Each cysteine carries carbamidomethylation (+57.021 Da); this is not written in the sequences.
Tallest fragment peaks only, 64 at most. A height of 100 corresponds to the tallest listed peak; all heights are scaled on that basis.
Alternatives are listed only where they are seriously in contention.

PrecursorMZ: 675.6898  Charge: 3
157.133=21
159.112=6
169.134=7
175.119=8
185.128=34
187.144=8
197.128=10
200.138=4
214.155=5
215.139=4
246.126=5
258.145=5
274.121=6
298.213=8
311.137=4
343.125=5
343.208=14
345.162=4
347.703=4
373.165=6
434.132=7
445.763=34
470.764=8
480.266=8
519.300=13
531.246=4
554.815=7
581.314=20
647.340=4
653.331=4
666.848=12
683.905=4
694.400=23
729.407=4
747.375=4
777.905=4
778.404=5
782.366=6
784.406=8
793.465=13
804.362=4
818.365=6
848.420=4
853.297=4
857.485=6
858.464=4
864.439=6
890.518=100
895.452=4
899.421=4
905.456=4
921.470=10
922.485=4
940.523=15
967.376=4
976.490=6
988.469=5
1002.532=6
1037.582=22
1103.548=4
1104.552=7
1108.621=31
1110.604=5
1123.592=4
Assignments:
- y1 +R, 175.119
- y3 +PA, 343.208
- y4 +H, 480.266
- y5 +T, 581.314
- y6 +L, 694.400
- y6²⁺, 347.703
- y7 +V, 793.465
- y8 +P, 890.518
- y8²⁺, 445.763
- y9 +F, 1037.582
- y9²⁺, 519.300
- y10 +A, 1108.621
- y10²⁺, 554.815
- y15²⁺, 784.406
- y16²⁺ +C, 864.439
- b2 +LA, 185.128
- b3 +L, 298.213
- b8, 818.365
- b10 +VA, 988.469
- b9-H2O, 899.421
- a2, 157.133
- internal PV-CO, 169.134
- internal LT-CO, 187.144
- internal PV, 197.128
- internal LT, 215.139
- internal LC-CO, 246.126
- internal SVA, 258.145
- internal LC, 274.121
- internal CSAD, 434.132
Top hit: LALCSADSVAFPVLTHPAR
Confidence in the match: very high
Formula: C90H145N25O26S | Explained intensity: 70% | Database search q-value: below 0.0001 | Protein match: GTPase-activating protein and VPS9 domain-containing protein 1 (Gapvd1, A0A8C2QG51) | Observed mass: 2024.048 Da | Order taken from the database: L1-A2, S5-S8, P17-A18

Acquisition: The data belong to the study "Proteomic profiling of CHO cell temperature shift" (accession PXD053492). Derived from Cricetulus griseus. Conditions of this sample: strain: CHO-K1 (monoclonal antibody producing); material: cells; medium: SFM-II; treatment: temperature shift to 31 °C. Proteolysis was carried out with trypsin. How were the spectra acquired? On Orbitrap Eclipse, using HCD.